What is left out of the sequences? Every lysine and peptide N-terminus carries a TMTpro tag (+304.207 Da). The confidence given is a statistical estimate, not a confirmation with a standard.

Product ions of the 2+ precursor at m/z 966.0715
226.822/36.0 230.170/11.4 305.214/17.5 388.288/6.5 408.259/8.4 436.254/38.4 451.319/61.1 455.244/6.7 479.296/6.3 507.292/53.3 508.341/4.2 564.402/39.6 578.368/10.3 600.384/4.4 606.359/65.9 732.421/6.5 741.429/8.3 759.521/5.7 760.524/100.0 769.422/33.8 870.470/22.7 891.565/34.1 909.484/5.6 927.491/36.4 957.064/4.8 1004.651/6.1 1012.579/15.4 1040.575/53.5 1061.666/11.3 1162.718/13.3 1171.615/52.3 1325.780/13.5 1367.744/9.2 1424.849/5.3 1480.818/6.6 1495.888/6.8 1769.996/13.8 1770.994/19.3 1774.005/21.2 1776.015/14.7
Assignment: MAVYTGIMPVLK
Certainty: very strong, 99%
Chemical formula: C77[13C]14H153N15[15N]4O21S2; Calculated monoisotopic mass: 1930.1281 Da; Precursor mass error: +0.2 ppm; Share of listed intensity explained: 83%; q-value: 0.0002; Protein match: Peptidase M48 domain-containing protein (Bd2068, Q6MLE4); Position in protein: 106-117; Organism: Bdellovibrio bacteriovorus; Precursor neutral mass: 1930.128 Da; Stretches of unproven order: P9-V10
Identified fragments:
* 760.524 = y4
* 606.359 = b3
* 451.319 = y1
* 1040.575 = b7
* 507.292 = b2
* 1171.615 = b8
* 564.402 = y2
* 436.254 = b1
* 927.491 = b6
* 891.565 = y5
* 769.422 = b4
* 870.470 = b5
* 305.214 = intact tag
* 1012.579 = a7
* 1325.780 = y9
* 1162.718 = y8
* 1061.666 = y7
* 578.368 = a3
* 1367.744 = b10
* 408.259 = a1
* 741.429 = a4
* 1495.888 = y11
* 1480.818 = b11
* 479.296 = a2
* 1004.651 = y6
* 909.484 = b6-H2O
* 1424.849 = y10
* 957.064 = parent-H2O 2+

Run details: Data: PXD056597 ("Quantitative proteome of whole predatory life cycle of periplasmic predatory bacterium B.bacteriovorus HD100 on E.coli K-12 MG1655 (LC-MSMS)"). The biological material was derived from Bdellovibrio bacteriovorus HD100. Experimental condition: strain: HD100 and K-12 MG1655; material: cell pellet; genotype: wild type; medium: Ca/HEPES buffer. The peptides come from proteins digested with trypsin. MS/MS acquired on Orbitrap Fusion Lumos.